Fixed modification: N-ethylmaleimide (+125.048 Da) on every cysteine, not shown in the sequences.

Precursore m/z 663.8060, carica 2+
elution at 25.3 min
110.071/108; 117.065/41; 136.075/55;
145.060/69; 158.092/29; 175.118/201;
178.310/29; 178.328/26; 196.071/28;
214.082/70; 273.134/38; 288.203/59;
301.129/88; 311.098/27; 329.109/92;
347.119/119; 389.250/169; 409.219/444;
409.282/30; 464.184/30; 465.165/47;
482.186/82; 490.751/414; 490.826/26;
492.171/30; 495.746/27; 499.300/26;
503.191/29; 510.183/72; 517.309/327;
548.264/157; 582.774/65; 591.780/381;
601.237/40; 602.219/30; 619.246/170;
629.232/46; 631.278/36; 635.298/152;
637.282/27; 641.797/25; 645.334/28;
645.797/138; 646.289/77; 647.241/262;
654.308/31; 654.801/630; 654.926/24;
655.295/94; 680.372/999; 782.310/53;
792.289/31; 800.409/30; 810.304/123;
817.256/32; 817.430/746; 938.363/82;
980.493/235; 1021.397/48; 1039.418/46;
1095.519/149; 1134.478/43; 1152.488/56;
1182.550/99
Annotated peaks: 175.118 [y1]; 288.203 [y2]; 389.250 [y3]; 517.309 [y4]; 680.372 [y5]; 817.430 [y6]; 409.219 [y6(2+)]; 980.493 [y7]; 490.751 [y7(2+)]; 1095.519 [y8]; 548.264 [y8(2+)]; 1182.550 [y9]; 591.780 [y9(2+)]; 635.298 [y10(2+)]; 145.060 [b2]; 347.119 [b4]; 510.183 [b5]; 647.241 [b6]; 810.304 [b7]; 938.363 [b8]; 1039.418 [b9]; 1152.488 [b10]; 158.092 [y1-17]; 499.300 [y4-18]; 800.409 [y6-17]; 582.774 [y9-18(2+)]; 214.082 [b3-18]; 329.109 [b4-18]; 492.171 [b5-18]; 629.232 [b6-18]; 792.289 [b7-18]; 1021.397 [b9-18]; 1134.478 [b10-18]; 117.065 [a2]; 482.186 [a5]; 619.246 [a6]; 782.310 [a7]; 654.801 [precursor-18(2+)]; 655.295 [precursor-17(2+)]; 273.134 [internal-YH-28]; 301.129 [internal-YH]; 503.191 [internal-SDYH]; 110.071 [H immonium]; 136.075 [Y immonium]
Match: GSSDYHYQTLR
How sure: 0.99
Modifications: none
Error: -1.9 ppm
Intensity explained: 91%
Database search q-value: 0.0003
Precursor neutral mass: 1325.597 Da
Order not shown by the fragments: none

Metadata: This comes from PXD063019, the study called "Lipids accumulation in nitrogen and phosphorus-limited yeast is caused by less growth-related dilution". Species listed for the study: Yarrowia lipolytica and Rhodotorula toruloides. The digestion used trypsin. Fragmentation used: HCD.